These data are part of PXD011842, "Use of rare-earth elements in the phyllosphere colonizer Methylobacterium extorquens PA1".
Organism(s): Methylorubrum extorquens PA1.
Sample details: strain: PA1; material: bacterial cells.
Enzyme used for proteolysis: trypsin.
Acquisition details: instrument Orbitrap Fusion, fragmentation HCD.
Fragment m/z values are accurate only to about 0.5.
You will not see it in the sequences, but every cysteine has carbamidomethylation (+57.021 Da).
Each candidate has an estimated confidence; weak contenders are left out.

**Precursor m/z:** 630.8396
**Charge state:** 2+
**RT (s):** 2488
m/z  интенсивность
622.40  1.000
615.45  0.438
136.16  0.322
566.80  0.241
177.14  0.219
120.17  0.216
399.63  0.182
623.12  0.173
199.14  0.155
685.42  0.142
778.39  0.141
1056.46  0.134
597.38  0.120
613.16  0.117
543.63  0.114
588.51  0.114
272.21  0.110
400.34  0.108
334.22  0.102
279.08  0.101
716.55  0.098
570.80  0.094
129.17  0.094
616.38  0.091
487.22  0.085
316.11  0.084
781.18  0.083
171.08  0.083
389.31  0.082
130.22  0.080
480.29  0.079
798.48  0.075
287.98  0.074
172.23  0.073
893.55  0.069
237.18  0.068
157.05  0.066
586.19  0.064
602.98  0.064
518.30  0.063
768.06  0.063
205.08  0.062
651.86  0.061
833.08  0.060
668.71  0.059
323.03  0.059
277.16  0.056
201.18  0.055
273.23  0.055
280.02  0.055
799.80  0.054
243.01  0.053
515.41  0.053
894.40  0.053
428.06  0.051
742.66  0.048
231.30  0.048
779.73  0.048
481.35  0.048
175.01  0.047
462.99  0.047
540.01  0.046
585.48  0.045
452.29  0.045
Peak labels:
120.17: imm. F
157.05: y1-H2O
175.01: y1
272.21: y2
316.11: b3-H2O
334.22: b3
399.63: y7^2+
515.41: y4
566.80: y10^2+
597.38: y5-NH3
685.42: y6
798.48: y7
Peptide call: EGFEIAVSRPR
P(correct): 99%
Chemical formula: C55H89N17O17; Theoretical neutral mass: 1259.6622 Da; Precursor mass error: +1.9 ppm; Matched intensity: 20%; Cleavages seen: 7 of 10; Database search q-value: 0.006; From protein: Large ribosomal subunit assembly factor BipA (typA, A0A1S1P7R4); Position in protein: 375-385; Organism: Methylorubrum extorquens